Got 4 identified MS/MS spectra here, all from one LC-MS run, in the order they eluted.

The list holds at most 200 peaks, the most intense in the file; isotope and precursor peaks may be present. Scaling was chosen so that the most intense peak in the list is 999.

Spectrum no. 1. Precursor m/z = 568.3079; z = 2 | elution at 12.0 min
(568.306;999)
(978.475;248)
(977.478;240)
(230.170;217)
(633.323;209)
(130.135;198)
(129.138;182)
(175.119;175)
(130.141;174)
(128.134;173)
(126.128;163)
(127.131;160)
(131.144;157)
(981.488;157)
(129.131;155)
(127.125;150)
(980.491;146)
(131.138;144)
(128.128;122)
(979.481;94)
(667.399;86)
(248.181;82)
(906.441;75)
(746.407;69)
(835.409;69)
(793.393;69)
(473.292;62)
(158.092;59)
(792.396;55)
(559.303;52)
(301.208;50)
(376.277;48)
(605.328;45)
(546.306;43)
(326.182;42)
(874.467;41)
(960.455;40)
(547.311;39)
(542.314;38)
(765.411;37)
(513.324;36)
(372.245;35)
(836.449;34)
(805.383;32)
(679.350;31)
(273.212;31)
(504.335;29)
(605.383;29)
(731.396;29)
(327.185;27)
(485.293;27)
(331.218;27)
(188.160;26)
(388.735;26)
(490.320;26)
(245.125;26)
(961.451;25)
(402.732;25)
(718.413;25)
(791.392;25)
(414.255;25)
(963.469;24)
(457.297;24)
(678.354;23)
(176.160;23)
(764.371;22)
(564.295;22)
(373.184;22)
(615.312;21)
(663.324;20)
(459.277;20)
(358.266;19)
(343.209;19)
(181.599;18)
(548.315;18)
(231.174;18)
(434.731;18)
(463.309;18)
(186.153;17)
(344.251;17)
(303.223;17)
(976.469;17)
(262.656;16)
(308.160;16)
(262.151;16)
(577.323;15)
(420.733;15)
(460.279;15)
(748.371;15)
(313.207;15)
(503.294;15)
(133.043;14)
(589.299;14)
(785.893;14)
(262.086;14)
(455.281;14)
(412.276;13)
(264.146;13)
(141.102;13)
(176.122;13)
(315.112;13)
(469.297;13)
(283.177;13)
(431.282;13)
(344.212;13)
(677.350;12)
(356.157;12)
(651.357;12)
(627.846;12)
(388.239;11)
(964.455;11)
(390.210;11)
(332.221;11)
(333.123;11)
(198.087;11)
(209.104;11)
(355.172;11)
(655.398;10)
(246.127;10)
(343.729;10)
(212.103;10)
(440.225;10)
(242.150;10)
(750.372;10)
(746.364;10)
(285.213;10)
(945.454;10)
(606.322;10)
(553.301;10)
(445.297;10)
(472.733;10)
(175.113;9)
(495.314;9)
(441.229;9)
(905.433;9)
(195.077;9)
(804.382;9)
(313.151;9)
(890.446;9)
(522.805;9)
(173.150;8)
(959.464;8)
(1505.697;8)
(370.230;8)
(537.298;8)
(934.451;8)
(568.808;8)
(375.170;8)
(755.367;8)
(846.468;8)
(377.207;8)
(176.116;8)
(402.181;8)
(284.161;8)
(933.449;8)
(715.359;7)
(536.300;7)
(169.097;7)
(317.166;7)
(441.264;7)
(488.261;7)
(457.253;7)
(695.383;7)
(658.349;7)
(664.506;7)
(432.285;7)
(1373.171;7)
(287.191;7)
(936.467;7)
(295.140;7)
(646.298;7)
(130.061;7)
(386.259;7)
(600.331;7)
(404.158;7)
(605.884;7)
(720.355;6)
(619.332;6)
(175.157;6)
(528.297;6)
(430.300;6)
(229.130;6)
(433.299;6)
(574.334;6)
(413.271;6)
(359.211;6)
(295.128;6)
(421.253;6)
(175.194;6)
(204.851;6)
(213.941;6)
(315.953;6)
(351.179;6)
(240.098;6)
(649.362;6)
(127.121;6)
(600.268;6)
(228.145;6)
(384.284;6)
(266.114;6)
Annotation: tag reporter at 126.128; tag reporter at 127.121; tag reporter at 127.125; tag reporter at 127.131; tag reporter at 128.128; tag reporter at 128.134; tag reporter at 129.131; tag reporter at 129.138; tag reporter at 130.135; tag reporter at 130.141; tag reporter at 131.138; tag reporter at 131.144; imm(C(cam)) at 133.043; y1-17 at 158.092; y1 at 175.119; cleaved tag at 230.170; cleaved tag isotope at 231.174; y2-17 at 245.125; y2-17 isotope at 246.127; y2 at 262.151; a1 at 273.212; b1 at 301.208; int(ATC(cam)-18) at 315.112; int(ATC(cam)) at 333.123; a2 at 344.251; b2 at 372.245; y3-17 at 373.184; int(TC(cam)I) at 375.170; y3 at 390.210; int(C(cam)IQ) at 402.181; a3 at 445.297; b3-18 at 455.281; b3 at 473.292; y4 at 503.294; prec-18^2 at 559.303; prec^2 at 568.306; prec^2 isotope at 568.808; a4 at 605.328; b4-18 at 615.312; b4 at 633.323; y5-17 at 646.298; y5 at 663.324; a5 at 718.413; y6-18 at 746.364; b5 at 746.407; y6 at 764.371; y7 at 835.409; a6 at 846.468; b6 at 874.467
Proposed peptide: (tmt)-AATC(cam)IQSR
Confidence: 0.99
PTMs: a TMT 6/10/11-plex tag on the N-terminus and carbamidomethylation on C4 | From protein: Unconventional myosin-IXa (Myo9a, Q9Z1N3)

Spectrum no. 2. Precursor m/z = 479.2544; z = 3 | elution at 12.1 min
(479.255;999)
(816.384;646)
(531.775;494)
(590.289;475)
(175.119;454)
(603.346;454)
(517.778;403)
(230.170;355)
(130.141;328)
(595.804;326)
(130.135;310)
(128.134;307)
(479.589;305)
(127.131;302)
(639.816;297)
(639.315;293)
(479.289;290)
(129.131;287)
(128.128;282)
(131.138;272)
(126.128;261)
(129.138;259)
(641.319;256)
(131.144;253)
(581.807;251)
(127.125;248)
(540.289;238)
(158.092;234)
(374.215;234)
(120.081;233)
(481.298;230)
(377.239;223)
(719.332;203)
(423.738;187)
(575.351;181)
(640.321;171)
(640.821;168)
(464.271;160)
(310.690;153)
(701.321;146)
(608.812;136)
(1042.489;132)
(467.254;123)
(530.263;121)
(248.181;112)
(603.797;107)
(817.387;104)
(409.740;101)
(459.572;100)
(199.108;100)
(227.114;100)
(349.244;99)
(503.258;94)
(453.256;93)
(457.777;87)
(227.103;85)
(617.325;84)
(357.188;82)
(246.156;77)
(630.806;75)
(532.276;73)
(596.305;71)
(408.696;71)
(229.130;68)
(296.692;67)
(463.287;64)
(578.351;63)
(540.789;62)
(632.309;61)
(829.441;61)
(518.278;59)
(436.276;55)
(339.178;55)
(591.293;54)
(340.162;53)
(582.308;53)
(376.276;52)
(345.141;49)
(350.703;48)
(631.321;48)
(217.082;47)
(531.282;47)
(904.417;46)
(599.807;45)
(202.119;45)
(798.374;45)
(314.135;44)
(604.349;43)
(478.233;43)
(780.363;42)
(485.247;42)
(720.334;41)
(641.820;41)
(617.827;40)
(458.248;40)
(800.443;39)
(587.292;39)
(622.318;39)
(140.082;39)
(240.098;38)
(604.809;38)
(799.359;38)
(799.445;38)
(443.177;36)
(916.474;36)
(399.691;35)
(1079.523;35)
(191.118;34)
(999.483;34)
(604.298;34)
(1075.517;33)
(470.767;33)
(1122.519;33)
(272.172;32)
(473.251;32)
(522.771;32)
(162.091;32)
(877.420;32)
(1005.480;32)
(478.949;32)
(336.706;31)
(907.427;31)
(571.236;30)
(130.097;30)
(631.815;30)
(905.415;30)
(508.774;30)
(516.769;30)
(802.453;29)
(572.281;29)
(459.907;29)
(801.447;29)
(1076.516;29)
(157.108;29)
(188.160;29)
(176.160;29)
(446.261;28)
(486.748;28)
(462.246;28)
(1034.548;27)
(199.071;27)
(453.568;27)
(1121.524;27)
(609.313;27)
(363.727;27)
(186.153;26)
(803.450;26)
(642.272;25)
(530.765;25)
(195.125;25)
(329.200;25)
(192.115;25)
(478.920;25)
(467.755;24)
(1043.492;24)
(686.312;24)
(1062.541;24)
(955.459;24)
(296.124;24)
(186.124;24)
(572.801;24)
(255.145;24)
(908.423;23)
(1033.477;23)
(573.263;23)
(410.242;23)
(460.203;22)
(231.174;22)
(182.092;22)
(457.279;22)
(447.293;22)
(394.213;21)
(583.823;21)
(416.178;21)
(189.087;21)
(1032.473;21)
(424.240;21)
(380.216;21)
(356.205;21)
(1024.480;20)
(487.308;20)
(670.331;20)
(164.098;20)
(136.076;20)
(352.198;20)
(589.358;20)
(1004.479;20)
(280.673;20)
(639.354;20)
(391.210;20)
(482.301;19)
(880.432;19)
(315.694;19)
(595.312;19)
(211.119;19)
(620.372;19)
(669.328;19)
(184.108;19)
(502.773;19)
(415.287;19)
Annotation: imm(F) at 120.081; tag reporter at 126.128; tag reporter at 127.125; tag reporter at 127.131; tag reporter at 128.128; tag reporter at 128.134; tag reporter at 129.131; tag reporter at 129.138; tag reporter at 130.135; tag reporter at 130.141; tag reporter at 131.138; tag reporter at 131.144; y1-18 at 157.108; y1-17 at 158.092; y1 at 175.119; int(ES-28) at 189.087; int(ES-18) at 199.071; int(PE-28) at 199.108; int(ES) at 217.082; int(PE) at 227.103; y2-17 at 229.130; cleaved tag at 230.170; cleaved tag isotope at 231.174; y2 at 246.156; int(PES-18) at 296.124; b3^2 at 310.690; int(PES) at 314.135; int(SEQ) at 345.141; a1 at 349.244; b4-17^2 at 350.703; y3-18 at 356.205; y3-17 at 357.188; y3 at 374.215; b1 at 377.239; y7-18^2 at 399.691; y7^2 at 408.696; int(SEQA) at 416.178; b5^2 at 423.738; b5^2 isotope at 424.240; a2 at 436.276; int(PESE) at 443.177; b2-18 at 446.261; b6-18^2 at 458.248; b2 at 464.271; b6^2 at 467.254; b6^2 isotope at 467.755; prec-18^3 at 473.251; prec^3 at 479.255; prec^3 isotope at 479.589; y4-18 at 485.247; y8^2 at 486.748; y4 at 503.258; b7-18^2 at 522.771; y9^2 at 530.263; y9^2 isotope at 530.765; b7^2 at 531.775; b7^2 isotope at 532.276; int(PESEQ) at 571.236; y5-18 at 572.281; y5-17 at 573.263; b8-17^2 at 587.292; y5 at 590.289; y5 isotope at 591.293; b8^2 at 595.804; b8^2 isotope at 596.305; b3-17 at 603.346; b3-17 isotope at 604.349; b3 at 620.372; b9-18^2 at 622.318; b9^2 at 631.321; int(PESEQA) at 642.272; y6-18 at 701.321; y6 at 719.332; y6 isotope at 720.334; y7-18 at 798.374; y7-17 at 799.359; y7 at 816.384; y7 isotope at 817.387; b5-17 at 829.441; b6-17 at 916.474; y8-17 at 955.459; a7 at 1034.548; y9-17 at 1042.489; y9-17 isotope at 1043.492; b7 at 1062.541
Proposed peptide: (tmt)-FSRPESEQAR
Confidence: 0.99
PTMs: a TMT 6/10/11-plex tag on the N-terminus | From protein: RNA polymerase III subunit E (Polr3e, D3ZP45)

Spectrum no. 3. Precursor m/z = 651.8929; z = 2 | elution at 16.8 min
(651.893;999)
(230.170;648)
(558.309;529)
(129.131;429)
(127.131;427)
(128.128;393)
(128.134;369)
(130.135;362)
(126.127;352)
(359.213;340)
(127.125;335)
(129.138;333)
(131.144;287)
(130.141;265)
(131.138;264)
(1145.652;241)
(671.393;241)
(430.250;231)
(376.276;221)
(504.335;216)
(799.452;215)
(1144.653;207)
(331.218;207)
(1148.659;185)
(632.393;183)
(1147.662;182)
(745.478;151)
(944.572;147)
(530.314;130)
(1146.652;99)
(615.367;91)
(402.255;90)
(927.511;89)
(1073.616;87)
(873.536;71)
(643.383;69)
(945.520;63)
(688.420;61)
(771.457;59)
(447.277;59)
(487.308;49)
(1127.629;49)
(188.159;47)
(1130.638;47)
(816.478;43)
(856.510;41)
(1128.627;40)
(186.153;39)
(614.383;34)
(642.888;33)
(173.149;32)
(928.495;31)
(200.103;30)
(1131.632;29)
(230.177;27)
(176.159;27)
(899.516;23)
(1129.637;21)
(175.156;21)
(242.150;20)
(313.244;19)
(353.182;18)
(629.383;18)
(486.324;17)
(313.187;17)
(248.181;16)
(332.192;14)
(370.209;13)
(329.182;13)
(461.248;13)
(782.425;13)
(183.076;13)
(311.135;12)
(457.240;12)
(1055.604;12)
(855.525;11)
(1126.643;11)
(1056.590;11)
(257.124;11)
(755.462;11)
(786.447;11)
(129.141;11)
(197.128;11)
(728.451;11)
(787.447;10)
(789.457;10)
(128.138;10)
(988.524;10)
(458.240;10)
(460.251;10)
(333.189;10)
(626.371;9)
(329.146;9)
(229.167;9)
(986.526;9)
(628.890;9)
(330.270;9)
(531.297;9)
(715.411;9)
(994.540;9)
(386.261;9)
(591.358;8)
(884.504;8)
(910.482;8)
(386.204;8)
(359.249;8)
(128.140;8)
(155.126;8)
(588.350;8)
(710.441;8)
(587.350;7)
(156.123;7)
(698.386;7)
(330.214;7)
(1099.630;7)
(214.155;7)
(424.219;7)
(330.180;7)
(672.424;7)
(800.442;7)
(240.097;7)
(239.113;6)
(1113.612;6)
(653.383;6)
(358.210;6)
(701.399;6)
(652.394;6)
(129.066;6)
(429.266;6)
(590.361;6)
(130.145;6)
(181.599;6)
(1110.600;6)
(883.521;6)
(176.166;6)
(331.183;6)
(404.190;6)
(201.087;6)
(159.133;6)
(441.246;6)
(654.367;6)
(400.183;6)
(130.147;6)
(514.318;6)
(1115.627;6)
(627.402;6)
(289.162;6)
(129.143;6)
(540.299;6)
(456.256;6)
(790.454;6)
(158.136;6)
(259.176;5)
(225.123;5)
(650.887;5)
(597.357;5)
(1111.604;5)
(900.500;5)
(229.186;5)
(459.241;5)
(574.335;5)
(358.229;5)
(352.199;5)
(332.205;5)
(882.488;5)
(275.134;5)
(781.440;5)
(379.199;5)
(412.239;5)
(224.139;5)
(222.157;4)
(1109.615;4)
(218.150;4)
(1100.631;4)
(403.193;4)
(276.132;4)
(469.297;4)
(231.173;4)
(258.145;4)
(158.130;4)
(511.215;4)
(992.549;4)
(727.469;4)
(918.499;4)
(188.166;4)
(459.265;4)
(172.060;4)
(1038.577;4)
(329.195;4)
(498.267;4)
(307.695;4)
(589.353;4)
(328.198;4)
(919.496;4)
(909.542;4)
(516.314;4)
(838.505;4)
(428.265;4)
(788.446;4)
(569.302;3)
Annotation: tag reporter at 126.127; tag reporter at 127.125; tag reporter at 127.131; tag reporter at 128.128; tag reporter at 128.134; tag reporter at 128.138; tag reporter at 128.140; tag reporter at 129.131; tag reporter at 129.138; tag reporter at 129.141; tag reporter at 129.143; tag reporter at 130.135; tag reporter at 130.141; tag reporter at 130.145; tag reporter at 130.147; tag reporter at 131.138; tag reporter at 131.144; int(AQ) at 200.103; int(QL-28) at 214.155; cleaved tag at 230.170; cleaved tag isotope at 231.173; int(QL) at 242.150; int(QQ) at 257.124; int(AQL) at 313.187; a1 at 331.218; b1 at 359.213; y1-17 at 359.249; int(QLQ) at 370.209; y1 at 376.276; a2 at 402.255; b2-18 at 412.239; b2 at 430.250; int(AQLQ) at 441.246; y2-18 at 486.324; y2-17 at 487.308; int(QLQQ) at 498.267; y2 at 504.335; a3 at 530.314; b3-18 at 540.299; b3 at 558.309; y3-18 at 614.383; y3-17 at 615.367; y3 at 632.393; prec-18^2 at 642.888; prec-17^2 at 643.383; prec^2 at 651.893; prec^2 isotope at 652.394; b4-17 at 654.367; b4 at 671.393; y4-18 at 727.469; y4-17 at 728.451; y4 at 745.478; a5 at 771.457; b5-18 at 781.440; b5-17 at 782.425; b5 at 799.452; y5-17 at 856.510; y5 at 873.536; a6 at 899.516; b6-17 at 910.482; b6 at 927.511; y6 at 944.572
Proposed peptide: (tmt)-EAQLQQK(tmt)
Confidence: 0.99
PTMs: a TMT 6/10/11-plex tag on the N-terminus and a TMT 6/10/11-plex tag on K7 | From protein: Mitochondrial ribosomal protein L55 (Predicted), isoform CRA_a (Mrpl55, A6HEY4)

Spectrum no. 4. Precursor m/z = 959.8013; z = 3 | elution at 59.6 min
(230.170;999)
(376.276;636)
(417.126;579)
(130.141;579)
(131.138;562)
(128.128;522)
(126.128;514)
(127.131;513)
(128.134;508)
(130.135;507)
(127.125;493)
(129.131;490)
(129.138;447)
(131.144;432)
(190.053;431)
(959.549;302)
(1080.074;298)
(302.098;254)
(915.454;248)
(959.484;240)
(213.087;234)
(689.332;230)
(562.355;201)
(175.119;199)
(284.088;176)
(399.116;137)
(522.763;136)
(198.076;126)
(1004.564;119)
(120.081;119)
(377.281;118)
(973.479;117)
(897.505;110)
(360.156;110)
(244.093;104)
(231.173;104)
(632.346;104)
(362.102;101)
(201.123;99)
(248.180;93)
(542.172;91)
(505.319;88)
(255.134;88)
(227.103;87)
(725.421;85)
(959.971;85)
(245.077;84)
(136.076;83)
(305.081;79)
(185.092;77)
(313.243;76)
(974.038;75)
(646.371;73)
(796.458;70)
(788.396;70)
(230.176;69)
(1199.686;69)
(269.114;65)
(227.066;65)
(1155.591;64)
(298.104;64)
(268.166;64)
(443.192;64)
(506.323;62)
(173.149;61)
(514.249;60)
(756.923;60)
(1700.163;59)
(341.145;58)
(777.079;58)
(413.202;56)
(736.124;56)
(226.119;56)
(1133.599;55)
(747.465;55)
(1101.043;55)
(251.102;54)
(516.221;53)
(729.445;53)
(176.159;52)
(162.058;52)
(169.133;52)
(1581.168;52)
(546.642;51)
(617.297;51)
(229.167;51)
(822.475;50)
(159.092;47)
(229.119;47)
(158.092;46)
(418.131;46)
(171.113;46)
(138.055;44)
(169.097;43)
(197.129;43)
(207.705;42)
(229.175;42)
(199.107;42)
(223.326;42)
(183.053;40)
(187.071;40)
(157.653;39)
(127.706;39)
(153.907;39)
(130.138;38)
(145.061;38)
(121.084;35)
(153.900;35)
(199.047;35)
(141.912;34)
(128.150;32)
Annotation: imm(F) at 120.081; tag reporter at 126.128; tag reporter at 127.125; tag reporter at 127.131; tag reporter at 128.128; tag reporter at 128.134; tag reporter at 129.131; tag reporter at 129.138; tag reporter at 130.135; tag reporter at 130.138; tag reporter at 130.141; tag reporter at 131.138; tag reporter at 131.144; imm(Y) at 136.076; imm(W) at 159.092; a1 at 162.058; b1 at 190.053; cleaved tag at 230.170; cleaved tag isotope at 231.173; int(DGE-18) at 284.088; b3-64 at 298.104; int(DGE) at 302.098; b2 at 305.081; int(PDF) at 360.156; b3 at 362.102; y1 at 376.276; y1 isotope at 377.281; int(DGED) at 417.126; int(DGED) isotope at 418.131; b5-64 at 542.172; y2 at 562.355; y3 at 725.421; y8^2 at 756.923; y4 at 796.458; y5 at 897.505; y12^2 at 974.038; y14^2 at 1080.074; y7 at 1155.591
Proposed peptide: (ac)-M(ox)DGEDIPDFSSLK(tmt)EETAYWK(tmt)
Confidence: 0.99
PTMs: acetylation on the N-terminus, oxidation on M1, a TMT 6/10/11-plex tag on K13 and a TMT 6/10/11-plex tag on K20 | From protein: Nuclear distribution protein nudE-like 1 (Ndel1, Q78PB6)

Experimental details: Sample source (organism): Rattus norvegicus. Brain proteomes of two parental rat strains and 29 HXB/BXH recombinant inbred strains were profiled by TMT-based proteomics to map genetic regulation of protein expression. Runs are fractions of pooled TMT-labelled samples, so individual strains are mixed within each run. The sample: material: whole brain. The proteins were cleaved with trypsin. Acquisition: HCD on Orbitrap Fusion.